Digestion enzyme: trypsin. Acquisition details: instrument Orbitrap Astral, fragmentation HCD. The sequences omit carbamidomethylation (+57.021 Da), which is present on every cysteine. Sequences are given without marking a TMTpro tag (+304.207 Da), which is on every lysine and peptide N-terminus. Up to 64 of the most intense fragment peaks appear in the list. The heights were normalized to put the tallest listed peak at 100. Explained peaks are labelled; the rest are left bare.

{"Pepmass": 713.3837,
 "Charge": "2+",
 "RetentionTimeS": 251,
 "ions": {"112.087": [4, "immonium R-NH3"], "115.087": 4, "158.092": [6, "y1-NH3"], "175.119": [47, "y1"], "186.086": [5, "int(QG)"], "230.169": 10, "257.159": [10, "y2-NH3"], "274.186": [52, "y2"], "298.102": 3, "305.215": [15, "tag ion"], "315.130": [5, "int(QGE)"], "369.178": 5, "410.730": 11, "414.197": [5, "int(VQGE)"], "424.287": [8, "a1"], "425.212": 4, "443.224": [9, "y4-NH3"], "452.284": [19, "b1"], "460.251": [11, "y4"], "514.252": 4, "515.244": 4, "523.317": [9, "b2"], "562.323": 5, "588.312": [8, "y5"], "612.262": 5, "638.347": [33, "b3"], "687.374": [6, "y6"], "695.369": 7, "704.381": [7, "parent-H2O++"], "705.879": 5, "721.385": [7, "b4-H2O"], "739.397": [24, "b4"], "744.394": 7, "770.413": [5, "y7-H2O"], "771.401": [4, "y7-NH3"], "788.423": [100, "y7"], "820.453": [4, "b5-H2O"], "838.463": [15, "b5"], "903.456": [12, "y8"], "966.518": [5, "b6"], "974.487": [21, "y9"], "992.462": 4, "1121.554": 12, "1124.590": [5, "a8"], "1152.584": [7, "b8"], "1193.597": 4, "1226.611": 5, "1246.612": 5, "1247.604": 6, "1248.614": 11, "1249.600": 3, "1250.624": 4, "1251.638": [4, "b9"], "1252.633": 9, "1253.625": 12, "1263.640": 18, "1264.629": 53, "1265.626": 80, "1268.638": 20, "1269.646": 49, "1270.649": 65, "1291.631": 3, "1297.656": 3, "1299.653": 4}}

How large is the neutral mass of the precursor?
Neutral mass = 2 × (m/z − 1.00728) = 1424.753 Da.

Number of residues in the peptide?
It has 10 residues.

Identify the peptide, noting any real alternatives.
1. FADTVQGEVR: 99%

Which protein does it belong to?
Ketimine reductase mu-crystallin (CRYM, Q14894), residues 177 to 186.

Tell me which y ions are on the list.
y1, y2, y4, y5, y6, y7, y8 and y9.

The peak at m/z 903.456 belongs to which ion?
The peak at m/z 903.456 comes from y8, that is, the last 8 residues (DTVQGEVR), charge 1+.